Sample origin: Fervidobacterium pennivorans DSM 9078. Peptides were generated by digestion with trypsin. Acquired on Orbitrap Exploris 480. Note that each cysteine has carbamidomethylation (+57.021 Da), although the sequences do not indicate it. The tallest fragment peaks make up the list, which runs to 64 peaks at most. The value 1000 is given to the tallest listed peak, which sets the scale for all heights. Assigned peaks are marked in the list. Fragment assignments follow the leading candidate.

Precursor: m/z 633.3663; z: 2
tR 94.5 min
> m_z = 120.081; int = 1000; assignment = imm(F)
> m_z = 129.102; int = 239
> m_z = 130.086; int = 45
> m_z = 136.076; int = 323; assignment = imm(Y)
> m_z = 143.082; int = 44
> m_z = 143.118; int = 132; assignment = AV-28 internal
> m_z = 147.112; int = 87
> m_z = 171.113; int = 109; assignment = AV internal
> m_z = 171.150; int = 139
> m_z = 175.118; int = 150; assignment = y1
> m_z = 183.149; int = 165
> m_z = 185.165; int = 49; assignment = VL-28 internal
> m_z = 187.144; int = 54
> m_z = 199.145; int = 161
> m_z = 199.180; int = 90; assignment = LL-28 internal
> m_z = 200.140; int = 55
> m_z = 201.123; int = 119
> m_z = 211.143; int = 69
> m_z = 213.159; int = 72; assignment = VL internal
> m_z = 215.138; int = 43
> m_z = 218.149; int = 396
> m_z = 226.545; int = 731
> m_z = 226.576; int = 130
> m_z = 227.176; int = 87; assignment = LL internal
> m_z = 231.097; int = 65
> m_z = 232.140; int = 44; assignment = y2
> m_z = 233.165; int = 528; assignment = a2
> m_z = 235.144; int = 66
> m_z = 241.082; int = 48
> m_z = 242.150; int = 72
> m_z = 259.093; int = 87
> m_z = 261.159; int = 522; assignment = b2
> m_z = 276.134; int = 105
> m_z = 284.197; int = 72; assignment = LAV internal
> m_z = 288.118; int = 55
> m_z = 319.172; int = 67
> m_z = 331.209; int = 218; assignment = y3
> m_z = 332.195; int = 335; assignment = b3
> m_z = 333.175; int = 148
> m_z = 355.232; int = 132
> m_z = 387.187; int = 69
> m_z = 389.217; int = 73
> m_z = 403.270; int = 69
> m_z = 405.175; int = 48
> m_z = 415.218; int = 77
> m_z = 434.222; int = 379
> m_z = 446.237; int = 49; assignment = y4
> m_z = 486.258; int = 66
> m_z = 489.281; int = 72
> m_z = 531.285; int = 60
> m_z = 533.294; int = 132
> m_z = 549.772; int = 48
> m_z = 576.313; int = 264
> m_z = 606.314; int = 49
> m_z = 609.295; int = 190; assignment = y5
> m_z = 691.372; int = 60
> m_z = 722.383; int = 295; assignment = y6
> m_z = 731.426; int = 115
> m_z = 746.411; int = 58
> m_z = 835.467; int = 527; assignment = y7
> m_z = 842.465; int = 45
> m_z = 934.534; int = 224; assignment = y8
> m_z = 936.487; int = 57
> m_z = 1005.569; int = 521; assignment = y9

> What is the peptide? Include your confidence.
* FLAVLLYDVGR, probability 99%

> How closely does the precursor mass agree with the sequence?
The expected m/z is 633.3663, making the error +0.1 ppm.

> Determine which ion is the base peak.
The ion at m/z 120.081 is imm(F), corresponding to the immonium ion of phenylalanine.

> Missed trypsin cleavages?
None were missed.

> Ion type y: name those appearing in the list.
y1, y2, y3, y4, y5, y6, y7, y8 and y9.